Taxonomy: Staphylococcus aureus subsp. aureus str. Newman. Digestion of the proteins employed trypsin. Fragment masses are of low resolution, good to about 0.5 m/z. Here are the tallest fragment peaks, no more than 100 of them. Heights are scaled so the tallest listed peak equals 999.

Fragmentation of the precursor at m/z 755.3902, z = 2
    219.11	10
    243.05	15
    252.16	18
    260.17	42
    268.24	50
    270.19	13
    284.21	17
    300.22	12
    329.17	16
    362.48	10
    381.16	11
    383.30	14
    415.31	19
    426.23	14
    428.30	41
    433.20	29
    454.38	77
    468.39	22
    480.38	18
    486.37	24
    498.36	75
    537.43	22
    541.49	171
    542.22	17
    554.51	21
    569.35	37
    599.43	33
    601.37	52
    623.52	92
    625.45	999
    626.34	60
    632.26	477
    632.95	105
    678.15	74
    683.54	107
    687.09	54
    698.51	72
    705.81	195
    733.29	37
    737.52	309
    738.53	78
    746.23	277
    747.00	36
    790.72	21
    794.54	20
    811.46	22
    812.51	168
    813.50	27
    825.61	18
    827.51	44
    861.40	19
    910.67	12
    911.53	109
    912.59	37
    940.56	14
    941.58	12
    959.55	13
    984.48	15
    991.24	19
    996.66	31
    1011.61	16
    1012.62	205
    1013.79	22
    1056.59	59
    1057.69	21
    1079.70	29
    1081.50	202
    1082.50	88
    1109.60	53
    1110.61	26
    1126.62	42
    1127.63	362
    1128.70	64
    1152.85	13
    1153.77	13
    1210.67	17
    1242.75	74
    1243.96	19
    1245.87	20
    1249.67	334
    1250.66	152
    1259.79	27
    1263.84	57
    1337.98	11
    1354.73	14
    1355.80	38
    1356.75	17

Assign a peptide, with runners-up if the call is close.
#1 VFK(+8.01)DTVENDGEIK(+8.01) 99%

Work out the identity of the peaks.
| m/z | ion |
|---|---|
| 632.26 | y11++ |
| 1127.63 | y10 |
| 746.23 | prec-H2O++ |
| 1012.62 | y9 |
| 705.81 | y12++ |
| 812.51 | y7 |
| 911.53 | y8 |
| 683.54 | y6 |
| 623.52 | y11-H2O++ |
| 454.38 | y4 |
| 498.36 | b4 |
| 1242.75 | b11 |
| 698.51 | b6 |
| 1128.70 | y10 isotope |
| 1056.59 | b9 |
| 1263.84 | y11 |
| 1109.60 | y10-H2O |
| 268.24 | y2 |
| 827.51 | b7 |
| 1355.80 | b12 |
| 569.35 | y5 |
| 912.59 | y8 isotope |
| 599.43 | b5 |
| 813.50 | y7 isotope |
| 1013.79 | y9 isotope |
| 1057.69 | b9 isotope |
| 1245.87 | y11-H2O |
| 1356.75 | b12 isotope |

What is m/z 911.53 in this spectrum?
The identity of the m/z 911.53 peak is y8: the last 8 residues (VENDGEIK), charge 1+.

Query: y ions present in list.
y2, y4, y5, y6, y7, y8, y9, y10, y11 and y12.